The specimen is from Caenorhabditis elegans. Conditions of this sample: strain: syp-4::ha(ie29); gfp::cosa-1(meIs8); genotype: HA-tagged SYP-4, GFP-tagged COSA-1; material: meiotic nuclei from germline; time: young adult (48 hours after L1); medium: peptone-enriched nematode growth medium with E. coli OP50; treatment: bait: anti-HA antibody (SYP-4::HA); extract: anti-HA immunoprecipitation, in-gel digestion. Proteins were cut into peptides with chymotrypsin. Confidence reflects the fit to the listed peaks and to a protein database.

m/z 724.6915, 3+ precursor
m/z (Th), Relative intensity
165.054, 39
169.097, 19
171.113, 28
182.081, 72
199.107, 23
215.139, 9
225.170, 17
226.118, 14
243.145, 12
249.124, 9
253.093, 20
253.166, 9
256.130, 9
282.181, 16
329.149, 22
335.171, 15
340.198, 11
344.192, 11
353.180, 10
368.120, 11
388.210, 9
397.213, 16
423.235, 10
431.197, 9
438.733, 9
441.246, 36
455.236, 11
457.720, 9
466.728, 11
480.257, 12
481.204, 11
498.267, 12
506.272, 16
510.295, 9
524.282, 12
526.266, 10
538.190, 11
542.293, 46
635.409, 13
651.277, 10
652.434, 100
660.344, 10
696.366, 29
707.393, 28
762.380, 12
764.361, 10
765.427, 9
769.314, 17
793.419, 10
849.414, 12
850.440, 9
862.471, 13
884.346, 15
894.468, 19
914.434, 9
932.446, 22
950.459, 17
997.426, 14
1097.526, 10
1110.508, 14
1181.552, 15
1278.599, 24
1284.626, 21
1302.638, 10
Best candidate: TPNKTPGPTPAIIDHDSTFY [0.99]
Molecular formula: C98H146N24O32 | Explained intensity: 49% | Bond coverage: 13 of 19 | From protein: Dimethylglycine dehydrogenase, mitochondrial (CELE_Y37E3.17, A0A486WWC6) | Residues: 269-288 | Species: Caenorhabditis elegans | Order not fixed by the main ion series: T1-P2, N3-K4, P6-G7, H15-T18
Assignments: 182.08 [y1], 542.29 [b5], 441.25 [b4], 696.37 [b7], 171.11 [a2], 1278.60 [y11], 199.11 [b2], 329.15 [y2], 894.47 [b9], 769.31 [y6], 282.18 [int(PAI)], 397.21 [b8^2], 884.35 [y7], 1181.55 [y10], 997.43 [y8], 1110.51 [y9], 524.28 [b5-H2O], 368.12 [int(DHD)], 481.20 [int(IDHD)], 344.19 [int(NKT)], 340.20 [int(PNK)], 793.42 [b8], 353.18 [int(TPGP)], 423.24 [b4-H2O], 765.43 [a8], 256.13 [int(TPG)], 388.21 [b8-H2O^2], 438.73 [b9-H2O^2], 510.30 [int(PAIID)]